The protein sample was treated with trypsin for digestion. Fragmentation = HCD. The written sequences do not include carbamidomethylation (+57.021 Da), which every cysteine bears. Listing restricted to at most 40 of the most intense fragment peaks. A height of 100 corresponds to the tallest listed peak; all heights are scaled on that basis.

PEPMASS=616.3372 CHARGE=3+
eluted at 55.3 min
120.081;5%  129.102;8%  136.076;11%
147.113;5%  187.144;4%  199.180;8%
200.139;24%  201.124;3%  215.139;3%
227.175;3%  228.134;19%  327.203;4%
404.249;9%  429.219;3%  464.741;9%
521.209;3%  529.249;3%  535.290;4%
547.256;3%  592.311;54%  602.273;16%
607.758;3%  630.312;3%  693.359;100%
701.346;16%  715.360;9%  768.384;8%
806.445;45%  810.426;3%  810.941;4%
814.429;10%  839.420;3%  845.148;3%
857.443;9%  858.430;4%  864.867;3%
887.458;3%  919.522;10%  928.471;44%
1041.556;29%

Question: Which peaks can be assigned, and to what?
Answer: y1 (147.113), y4 (404.249), y5 (535.290), y6 (592.311), y7 (693.359), y8 (806.445), y9 (919.522), b2 (228.134), b3 (327.203), b8 (857.443), b8²⁺ (429.219), b9 (928.471), b9²⁺ (464.741), b10 (1041.556), y1-H2O (129.102), b8-H2O (839.420), a2 (200.139), int(IT-CO) (187.144), int(LI-CO) (199.180), int(IT) (215.139), int(LI) (227.175)

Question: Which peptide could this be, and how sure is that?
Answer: NIVKSADEALITGMSGLK
Confidence: 0.99